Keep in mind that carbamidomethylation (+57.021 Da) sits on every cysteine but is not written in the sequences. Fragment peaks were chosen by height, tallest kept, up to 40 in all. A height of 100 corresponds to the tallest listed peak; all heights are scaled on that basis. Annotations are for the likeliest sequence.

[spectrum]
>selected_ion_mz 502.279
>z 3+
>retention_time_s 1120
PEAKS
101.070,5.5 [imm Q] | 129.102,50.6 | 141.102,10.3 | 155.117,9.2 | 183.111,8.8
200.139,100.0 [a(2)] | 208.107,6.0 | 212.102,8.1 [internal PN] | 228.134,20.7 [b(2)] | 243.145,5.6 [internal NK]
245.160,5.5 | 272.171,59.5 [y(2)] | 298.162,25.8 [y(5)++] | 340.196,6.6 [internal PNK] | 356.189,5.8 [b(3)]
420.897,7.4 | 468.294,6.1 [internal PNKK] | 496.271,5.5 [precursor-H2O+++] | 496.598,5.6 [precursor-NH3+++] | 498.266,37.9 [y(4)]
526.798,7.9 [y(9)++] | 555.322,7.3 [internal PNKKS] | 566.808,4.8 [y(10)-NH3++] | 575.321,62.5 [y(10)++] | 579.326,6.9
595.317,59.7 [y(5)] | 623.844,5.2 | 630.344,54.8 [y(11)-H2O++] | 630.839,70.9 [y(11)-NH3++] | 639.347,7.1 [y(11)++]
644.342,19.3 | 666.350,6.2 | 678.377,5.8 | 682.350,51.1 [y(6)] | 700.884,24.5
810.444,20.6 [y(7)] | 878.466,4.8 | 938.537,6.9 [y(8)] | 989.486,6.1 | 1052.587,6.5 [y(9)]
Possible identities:
1) NIQPNKKSPPEPR: almost certain, 99%
Formula: C65H109N21O20; Share of listed intensity explained: 79%; Bond coverage: 9 of 12; Protein match: NADH-cytochrome b5 reductase 1 (CYB5R1, Q9UHQ9); Position in protein: 162-174; Neutral mass: 1503.815 Da

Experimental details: The sample derives from Homo sapiens. The peptide ions were fragmented by HCD.